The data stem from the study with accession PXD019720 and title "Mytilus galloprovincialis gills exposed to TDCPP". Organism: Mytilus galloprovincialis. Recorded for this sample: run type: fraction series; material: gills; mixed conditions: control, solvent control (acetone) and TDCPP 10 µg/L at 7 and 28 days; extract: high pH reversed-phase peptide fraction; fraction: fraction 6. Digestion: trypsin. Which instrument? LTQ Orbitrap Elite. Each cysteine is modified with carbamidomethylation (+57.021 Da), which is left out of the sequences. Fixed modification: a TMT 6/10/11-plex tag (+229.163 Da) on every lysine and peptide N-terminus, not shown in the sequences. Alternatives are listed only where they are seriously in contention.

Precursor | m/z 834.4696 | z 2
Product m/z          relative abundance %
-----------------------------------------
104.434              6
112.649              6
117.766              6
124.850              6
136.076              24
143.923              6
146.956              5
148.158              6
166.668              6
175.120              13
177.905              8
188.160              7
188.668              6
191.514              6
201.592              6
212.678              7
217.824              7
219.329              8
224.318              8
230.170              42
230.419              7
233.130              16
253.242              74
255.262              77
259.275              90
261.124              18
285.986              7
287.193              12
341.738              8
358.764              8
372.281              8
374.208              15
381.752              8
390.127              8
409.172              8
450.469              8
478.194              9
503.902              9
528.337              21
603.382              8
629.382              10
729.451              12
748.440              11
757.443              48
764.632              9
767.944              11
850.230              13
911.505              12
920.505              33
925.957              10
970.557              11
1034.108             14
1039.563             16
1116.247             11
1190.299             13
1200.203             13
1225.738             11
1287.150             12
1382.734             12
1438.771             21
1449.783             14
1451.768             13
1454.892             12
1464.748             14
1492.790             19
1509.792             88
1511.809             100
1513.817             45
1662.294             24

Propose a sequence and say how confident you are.
GLQTQYPYLLSR
How sure: 0.99

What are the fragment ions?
[(757.443, "b5"), (230.170, "cleaved tag"), (920.505, "b6"), (136.076, "immonium Y"), (528.337, "b3"), (1039.563, "y8"), (175.120, "y1"), (287.193, "b1"), (729.451, "a5"), (911.505, "y7"), (748.440, "y6"), (629.382, "b4"), (372.281, "a2")]

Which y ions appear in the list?
y1, y6, y7 and y8.

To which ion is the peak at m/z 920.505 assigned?
You are looking at b6 at m/z 920.505, which corresponds to the first 6 residues (GLQTQY), charge 1+.

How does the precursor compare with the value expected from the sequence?
Calculated m/z 834.4695 implies an error of +0.1 ppm.